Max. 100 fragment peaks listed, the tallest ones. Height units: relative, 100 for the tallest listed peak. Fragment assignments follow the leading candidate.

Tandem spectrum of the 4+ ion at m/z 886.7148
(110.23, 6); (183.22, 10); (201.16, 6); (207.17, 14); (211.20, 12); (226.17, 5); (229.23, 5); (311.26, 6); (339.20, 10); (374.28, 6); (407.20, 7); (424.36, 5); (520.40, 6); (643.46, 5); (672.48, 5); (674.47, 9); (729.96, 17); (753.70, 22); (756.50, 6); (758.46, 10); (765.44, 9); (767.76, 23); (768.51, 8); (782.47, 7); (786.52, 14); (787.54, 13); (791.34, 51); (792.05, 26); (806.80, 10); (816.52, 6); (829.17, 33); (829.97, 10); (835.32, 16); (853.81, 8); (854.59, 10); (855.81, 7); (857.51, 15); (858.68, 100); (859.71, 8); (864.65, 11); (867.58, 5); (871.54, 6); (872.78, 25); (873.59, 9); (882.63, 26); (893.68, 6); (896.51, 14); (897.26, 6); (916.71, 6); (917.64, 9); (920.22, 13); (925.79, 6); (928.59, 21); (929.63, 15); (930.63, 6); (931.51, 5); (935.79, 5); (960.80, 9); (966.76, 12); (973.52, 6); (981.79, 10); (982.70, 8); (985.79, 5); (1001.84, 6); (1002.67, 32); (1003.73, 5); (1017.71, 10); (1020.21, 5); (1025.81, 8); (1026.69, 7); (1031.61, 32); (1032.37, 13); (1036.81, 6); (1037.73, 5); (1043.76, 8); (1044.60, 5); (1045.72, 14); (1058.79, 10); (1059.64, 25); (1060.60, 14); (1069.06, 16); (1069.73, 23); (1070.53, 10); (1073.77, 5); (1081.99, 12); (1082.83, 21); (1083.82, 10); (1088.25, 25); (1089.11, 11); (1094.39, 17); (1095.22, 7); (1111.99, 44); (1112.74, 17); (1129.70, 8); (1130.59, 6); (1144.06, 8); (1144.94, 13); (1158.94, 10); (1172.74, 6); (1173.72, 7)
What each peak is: 374.28: y4, 672.48: y7 +ANI, 858.68: y9 +AN(+0.98), 1173.72: y12 +LMA, 1002.67: y28³⁺, 1031.61: y29³⁺ +S, 1111.99: y32³⁺ +AGL, 211.20: b2 +LP, 339.20: b4 +AG, 867.58: b9, 917.64: b17²⁺, 1017.71: b19²⁺ +EA, 1081.99: b20²⁺ +E, 829.17: b23³⁺ +HAL, 872.78: b24³⁺ +M, 229.23: y2-NH3, 183.22: a2, 791.34: b22³⁺ or y16²⁺, 110.23: imm. H, 859.71: y9 isotope
Assignment: LPAGLSSQILLQRPDIMEAEHALMAAN(+0.98)ANIGAAR, 0.65 / LPAGLSSQILLQRPDIMEAEHALMAANAN(+0.98)IGAAR, 0.10 / LPAGLSSQILLQRPDIMEAEHALMAANANIGAAR as its M+1 isotope, 0.10

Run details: Digested with trypsin. Mass spectrometer Orbitrap Fusion, fragmentation HCD. Fragment masses are of low resolution, good to about 0.5 m/z.